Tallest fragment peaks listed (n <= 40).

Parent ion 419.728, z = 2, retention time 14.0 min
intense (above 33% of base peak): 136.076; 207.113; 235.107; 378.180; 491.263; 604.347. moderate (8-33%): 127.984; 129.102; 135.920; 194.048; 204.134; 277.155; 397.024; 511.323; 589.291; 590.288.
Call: AYILC[+71.0371]GK
Probability: 0.90
Formula: C38H63N9O10S
Monoisotopic mass: 837.4419 Da
Share of listed intensity explained: 82%
Backbone bonds with an ion: 4 of 6
Protein: FAD/NAD(P)-binding oxidoreductase (CPZ25_007855, A0A4P9C7A4)
Location: 481-487
Taxon: Eubacterium maltosivorans
Order not fixed by the main ion series: A1-Y2, G6-K7
Peak annotations:
204.134  y2 +GK
378.180  y3 +C[+71.0371]
491.263  y4 +L
604.347  y5 +I
235.107  b2 +AY
129.102  y1-H2O
207.113  a2
277.155  YI internal
136.076  imm Y

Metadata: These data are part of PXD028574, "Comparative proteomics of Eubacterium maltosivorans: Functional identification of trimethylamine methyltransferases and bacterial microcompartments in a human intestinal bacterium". The sample was prepared from Eubacterium maltosivorans. Conditions of this sample: material: cells; medium: basal medium with 2.5 g/L peptone and 2.5 g/L yeast extract; time: late exponential phase. Proteolytic enzyme: trypsin. Mass spectrometer: Orbitrap Exploris 480. Fragmentation method: HCD.